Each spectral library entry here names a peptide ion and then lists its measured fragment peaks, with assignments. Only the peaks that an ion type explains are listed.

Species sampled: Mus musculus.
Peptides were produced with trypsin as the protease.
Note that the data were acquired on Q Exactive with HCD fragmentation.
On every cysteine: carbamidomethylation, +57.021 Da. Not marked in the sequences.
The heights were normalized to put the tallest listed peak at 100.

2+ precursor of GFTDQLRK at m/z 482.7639
74.0605	30	imm(T)
84.0447	37	imm(Q-NH3)
84.0811	51	imm(K-NH3)
86.0967	84	imm(L/I)
88.0397	8	imm(D)
101.0708	14	imm(Q)
112.0869	12	imm(R-NH3)
120.0806	71	imm(F)
129.1019	53	y1-H2O
130.0860	19	y1-NH3
147.1122	22	y1
177.1016	100	a2
205.0971	17	b2
380.7177	16	y6++
416.3012	13	y3
473.7589	10	precursor-H2O++
544.3561	31	y4
659.3834	20	y5
760.4290	40	y6
Match confidence: very high, 98%

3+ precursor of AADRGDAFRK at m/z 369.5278
84.0811	70	imm(K-NH3)
112.0870	18	imm(R-NH3)
115.0866	51	a2
120.0807	8	imm(F)
129.1020	29	y1-H2O
130.0860	20	y1-NH3
143.0813	13	b2
147.1125	16	y1
261.1632	6	y4++
416.7240	7	y7-NH3++
425.2377	22	y7++
444.1826	7	int. DRGD
450.2821	8	y3
474.2383	8	y8-NH3++
482.7512	54	y8++
509.2663	11	y9-H2O++
509.7605	14	y9-NH3++
518.2700	100	y9++
521.3207	13	y4
586.2589	13	b6
Match confidence: very high, 99%

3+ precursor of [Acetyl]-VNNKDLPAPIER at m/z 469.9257
102.0555	3	imm(E)
112.0873	4	imm(R-NH3)
114.0915	25	a1
141.1023	12	int. PA-CO
169.0974	10	int. PA
175.1185	26	y1
183.1496	10	int. LP-CO
211.1443	5	int. LP
238.1193	8	b2-H2O
244.1291	3	int. KD
257.6523	23	y4++
287.1360	4	y2-NH3
304.1620	10	y2
340.1877	5	int. PIE
341.6980	5	y6++
358.1727	5	int. NKD
417.2461	19	y3
497.2732	7	y4-NH3
514.2984	100	y4
585.3349	24	y5
595.2827	18	b5-H2O
682.3887	29	y6
708.3693	9	b6-H2O
709.3560	5	b6-NH3
726.3782	6	b6
Match confidence: high, 95%